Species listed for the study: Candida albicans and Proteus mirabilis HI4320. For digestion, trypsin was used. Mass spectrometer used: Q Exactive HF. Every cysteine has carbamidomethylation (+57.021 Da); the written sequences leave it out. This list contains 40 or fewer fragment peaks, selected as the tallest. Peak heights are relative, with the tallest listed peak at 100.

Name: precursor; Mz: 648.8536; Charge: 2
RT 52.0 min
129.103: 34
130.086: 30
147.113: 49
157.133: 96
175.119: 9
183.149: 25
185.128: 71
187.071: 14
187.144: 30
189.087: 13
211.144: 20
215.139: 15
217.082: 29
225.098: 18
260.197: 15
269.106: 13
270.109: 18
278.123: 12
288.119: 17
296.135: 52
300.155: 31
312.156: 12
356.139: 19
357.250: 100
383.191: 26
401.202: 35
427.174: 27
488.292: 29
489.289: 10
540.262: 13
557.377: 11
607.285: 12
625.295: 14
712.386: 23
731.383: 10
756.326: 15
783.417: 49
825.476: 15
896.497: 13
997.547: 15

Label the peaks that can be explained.
y3+ at 357.250; a2+ at 157.133; b2+ at 185.128; internal ASH at 296.135; y7+ at 783.417; y1+ at 147.113; b4+ at 401.202; y1-H2O+ at 129.103; b3+ at 300.155; y1-NH3+ at 130.086; internal TI-CO at 187.144; internal DT at 217.082; y4+ at 488.292; internal ASHM at 427.174; b4-H2O+ at 383.191; internal PL-CO at 183.149; y6+ at 712.386; internal PL at 211.144; internal SHM at 356.139; internal SH at 225.098; internal ADT-H2O at 270.109; internal ADT at 288.119; internal TI at 215.139; y2+ at 260.197; y9+ at 997.547; internal AD at 187.071; internal HM at 269.106; y8+ at 896.497; internal DT-CO at 189.087; internal ASH-H2O at 278.123

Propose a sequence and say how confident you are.
1. LADTIASHMPLK (near certain, 99%)

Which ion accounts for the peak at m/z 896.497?
Assignment for m/z 896.497: y8+, i.e. the last 8 residues (IASHMPLK), charge 1+.